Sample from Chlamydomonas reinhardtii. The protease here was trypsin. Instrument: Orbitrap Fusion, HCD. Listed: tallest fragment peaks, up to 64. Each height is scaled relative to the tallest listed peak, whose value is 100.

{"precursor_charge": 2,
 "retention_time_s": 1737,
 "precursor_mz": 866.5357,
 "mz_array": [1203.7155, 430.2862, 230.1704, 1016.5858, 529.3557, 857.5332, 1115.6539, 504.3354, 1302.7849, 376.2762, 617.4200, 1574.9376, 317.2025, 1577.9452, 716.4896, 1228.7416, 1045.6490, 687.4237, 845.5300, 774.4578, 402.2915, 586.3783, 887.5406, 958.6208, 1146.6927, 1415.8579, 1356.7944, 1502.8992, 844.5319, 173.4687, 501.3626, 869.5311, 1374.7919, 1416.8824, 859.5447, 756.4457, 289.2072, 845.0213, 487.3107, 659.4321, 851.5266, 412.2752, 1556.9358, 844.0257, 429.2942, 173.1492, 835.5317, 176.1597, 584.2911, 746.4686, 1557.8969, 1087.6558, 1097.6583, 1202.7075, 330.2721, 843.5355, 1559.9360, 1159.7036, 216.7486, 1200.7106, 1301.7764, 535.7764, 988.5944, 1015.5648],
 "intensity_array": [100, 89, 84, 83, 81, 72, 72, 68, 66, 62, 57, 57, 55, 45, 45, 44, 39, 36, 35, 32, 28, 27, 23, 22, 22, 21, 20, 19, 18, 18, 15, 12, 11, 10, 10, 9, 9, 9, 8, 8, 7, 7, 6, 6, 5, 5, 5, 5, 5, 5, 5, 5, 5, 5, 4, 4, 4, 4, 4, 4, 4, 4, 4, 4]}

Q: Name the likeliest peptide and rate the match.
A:
1. [TMT6plex]-SIVGTSLEVIQK[TMT6plex] | very high, 99%

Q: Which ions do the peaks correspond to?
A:
- y(1), 376.2762
- y(2), 504.3354
- y(3), 617.4200
- y(4), 716.4896
- y(5), 845.5300
- y(6), 958.6208
- y(7), 1045.6490
- y(8), 1146.6927
- y(9), 1203.7155
- y(10), 1302.7849
- y(11), 1415.8579
- b(1), 317.2025
- b(2), 430.2862
- b(3), 529.3557
- b(4), 586.3783
- b(5), 687.4237
- b(6), 774.4578
- b(7), 887.5406
- b(8), 1016.5858
- b(9), 1115.6539
- b(10), 1228.7416
- b(11), 1356.7944
- y(2)-NH3, 487.3107
- b(2)-H2O, 412.2752
- b(6)-H2O, 756.4457
- b(7)-H2O, 869.5311
- a(1), 289.2072
- a(2), 402.2915
- a(3), 501.3626
- a(5), 659.4321
- a(7), 859.5447
- a(8), 988.5944
- a(9), 1087.6558
- precursor-H2O^2, 857.5332
- intact tag, 230.1704

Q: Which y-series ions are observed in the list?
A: y1, y2, y3, y4, y5, y6, y7, y8, y9, y10 and y11.

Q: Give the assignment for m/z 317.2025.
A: The ion b(1) gives the peak at m/z 317.2025; it corresponds to the first residue (S), charge 1+.

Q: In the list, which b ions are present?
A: b1, b2, b3, b4, b5, b6, b7, b8, b9, b10 and b11.